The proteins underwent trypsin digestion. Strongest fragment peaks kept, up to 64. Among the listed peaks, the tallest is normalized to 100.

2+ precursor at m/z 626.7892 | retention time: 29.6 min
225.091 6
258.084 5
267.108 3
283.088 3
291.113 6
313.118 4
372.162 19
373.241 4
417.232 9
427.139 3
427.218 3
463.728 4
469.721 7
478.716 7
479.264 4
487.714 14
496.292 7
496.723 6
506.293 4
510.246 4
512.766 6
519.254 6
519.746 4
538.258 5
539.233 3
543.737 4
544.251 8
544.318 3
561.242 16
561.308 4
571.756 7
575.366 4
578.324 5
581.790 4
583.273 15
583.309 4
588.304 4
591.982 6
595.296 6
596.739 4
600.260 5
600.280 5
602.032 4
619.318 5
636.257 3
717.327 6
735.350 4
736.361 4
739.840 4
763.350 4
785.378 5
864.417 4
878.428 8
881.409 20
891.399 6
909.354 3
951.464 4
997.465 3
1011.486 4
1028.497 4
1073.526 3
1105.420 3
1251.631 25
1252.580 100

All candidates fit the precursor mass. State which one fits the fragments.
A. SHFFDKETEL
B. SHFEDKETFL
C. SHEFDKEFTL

A fits best.

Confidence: near certain
Peak assignments: 372.162 (b(3)), 487.714 (b(8)-H2O^2), 496.723 (b(8)^2), 538.258 (internal FFDK), 561.242 (b(9)^2), 583.273 (y(9)^2), 619.318 (y(5)), 717.327 (y(6)-NH3), 881.409 (y(7)), 891.399 (b(7)), 1011.486 (y(8)-NH3), 1028.497 (y(8))